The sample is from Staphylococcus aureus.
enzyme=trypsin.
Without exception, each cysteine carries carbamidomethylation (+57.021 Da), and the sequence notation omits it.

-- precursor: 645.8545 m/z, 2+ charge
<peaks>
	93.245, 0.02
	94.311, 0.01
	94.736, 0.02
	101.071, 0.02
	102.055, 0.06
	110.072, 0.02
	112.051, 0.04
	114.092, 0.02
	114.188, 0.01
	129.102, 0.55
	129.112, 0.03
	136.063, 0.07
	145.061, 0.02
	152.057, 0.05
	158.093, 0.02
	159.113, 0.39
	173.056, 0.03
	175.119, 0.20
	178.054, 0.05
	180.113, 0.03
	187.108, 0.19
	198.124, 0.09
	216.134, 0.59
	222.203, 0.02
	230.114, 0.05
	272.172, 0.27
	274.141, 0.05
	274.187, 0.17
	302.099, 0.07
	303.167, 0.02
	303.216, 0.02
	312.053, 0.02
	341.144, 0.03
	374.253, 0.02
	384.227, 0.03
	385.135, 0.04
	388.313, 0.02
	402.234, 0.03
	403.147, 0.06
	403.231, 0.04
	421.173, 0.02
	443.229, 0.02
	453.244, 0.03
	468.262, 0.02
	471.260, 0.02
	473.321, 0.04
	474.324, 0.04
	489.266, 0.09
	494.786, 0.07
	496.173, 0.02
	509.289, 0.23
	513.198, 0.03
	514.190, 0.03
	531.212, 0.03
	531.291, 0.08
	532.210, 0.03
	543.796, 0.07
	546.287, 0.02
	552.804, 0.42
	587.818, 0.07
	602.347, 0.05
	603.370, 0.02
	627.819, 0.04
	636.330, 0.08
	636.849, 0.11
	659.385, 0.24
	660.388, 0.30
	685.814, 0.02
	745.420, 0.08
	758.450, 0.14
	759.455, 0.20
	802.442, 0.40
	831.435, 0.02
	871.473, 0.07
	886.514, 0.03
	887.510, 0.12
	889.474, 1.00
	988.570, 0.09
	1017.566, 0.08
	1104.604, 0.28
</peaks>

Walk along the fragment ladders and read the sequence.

Precursor m/z 645.8545, charge 2+, neutral mass 1289.694 Da.

Take water plus a proton (19.018) as the start and read the y series from the C-terminus:
y1 175.119: +156.101 = R
y2 274.187: +99.068 = V
y3 403.231: +129.044 = E
y4 531.291: +128.060 = Q
y6 745.420: +214.129 = a gap consistent with L/I + T
y7 802.442: +57.022 = G
y8 889.474: +87.032 = S
y9 1017.566: +128.092 = K
y10 1104.604: +87.038 = S
End of the y ladder to MH+: 186.10 = a gap consistent with W, or S + V

b-ion ladder, read starting at the N-terminus, from a single proton (1.007):
b2 187.108: +186.101 = a gap consistent with S + V
b3 274.141: +87.033 = S
b4 402.234: +128.093 = K
b5 489.266: +87.032 = S
b6 546.287: +57.021 = G

These singly charged ions give only part of the sequence: [186.101 Da]SKSG[214.129 Da]QEVR.

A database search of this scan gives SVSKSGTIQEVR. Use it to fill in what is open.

- SV: calculated 186.100, observed 186.101
- TI: calculated 214.132, observed 214.129
Peptide mass: 1289.694 Da (calculated).

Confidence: 99%
Ion assignments:
ion	m/z
y1	175.119
y2	274.187
y3	403.231
y4	531.291
y6	745.420
y7	802.442
y8	889.474
y9	1017.566
y9++	509.289
y10	1104.604
y10++	552.804
b2	187.108
b3	274.141
b4	402.234
b5	489.266
b6	546.287
y1-NH3	158.093
y10-H2O++	543.796
b4-H2O	384.227
b5-H2O	471.260
a2	159.113
p-H2O++	636.849
int(SG)	145.061
int(SK-H2O)	198.124
int(SK)	216.134
int(SKS)	303.167
imm Q	101.071
imm E	102.055
imm R	129.112